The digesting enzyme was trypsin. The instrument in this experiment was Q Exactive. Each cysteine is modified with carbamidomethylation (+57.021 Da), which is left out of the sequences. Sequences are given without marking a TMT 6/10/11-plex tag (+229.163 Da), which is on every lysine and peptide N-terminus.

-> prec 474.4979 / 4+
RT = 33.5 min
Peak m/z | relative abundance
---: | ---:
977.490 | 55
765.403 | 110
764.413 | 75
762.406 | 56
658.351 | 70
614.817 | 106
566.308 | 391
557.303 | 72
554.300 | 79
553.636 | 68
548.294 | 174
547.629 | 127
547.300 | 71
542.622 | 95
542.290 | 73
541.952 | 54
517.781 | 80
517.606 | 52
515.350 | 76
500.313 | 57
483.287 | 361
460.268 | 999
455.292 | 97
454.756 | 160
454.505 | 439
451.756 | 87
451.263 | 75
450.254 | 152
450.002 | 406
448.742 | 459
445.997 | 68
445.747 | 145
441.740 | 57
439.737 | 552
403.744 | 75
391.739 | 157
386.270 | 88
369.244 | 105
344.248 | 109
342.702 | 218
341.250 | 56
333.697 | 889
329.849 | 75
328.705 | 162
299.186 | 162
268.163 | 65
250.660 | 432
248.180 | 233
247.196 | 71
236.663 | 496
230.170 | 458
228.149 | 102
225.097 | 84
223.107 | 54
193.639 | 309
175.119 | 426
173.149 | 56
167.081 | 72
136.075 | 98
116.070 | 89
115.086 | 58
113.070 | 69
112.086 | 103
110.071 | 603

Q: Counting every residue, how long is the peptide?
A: 11 residues in total.

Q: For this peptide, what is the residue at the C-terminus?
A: It is arginine (R).

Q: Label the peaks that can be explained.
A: 175.119: y1, 391.739: y4^2+, 460.268: y5^2+, 517.781: y6^2+, 566.308: y7^2+, 386.270: b1, 193.639: b1^2+, 500.313: b2, 250.660: b2^2+, 299.186: b3^2+, 515.350: y2-NH3, 451.263: y5-H2O^2+, 451.756: y5-NH3^2+, 557.303: y7-H2O^2+, 483.287: b2-NH3, 333.697: b4-H3PO4^2+, 439.737: b6-H3PO4^2+, 450.002: precursor-H3PO4^4+, 225.097: internal HS, 110.071: immonium H, 112.086: immonium R-NH3, 136.075: immonium Y, 230.170: whole tag, 450.254: precursor-H3PO4^4+ isotope

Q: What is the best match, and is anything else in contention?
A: RNPS[Phospho]PDHSYKR, 99%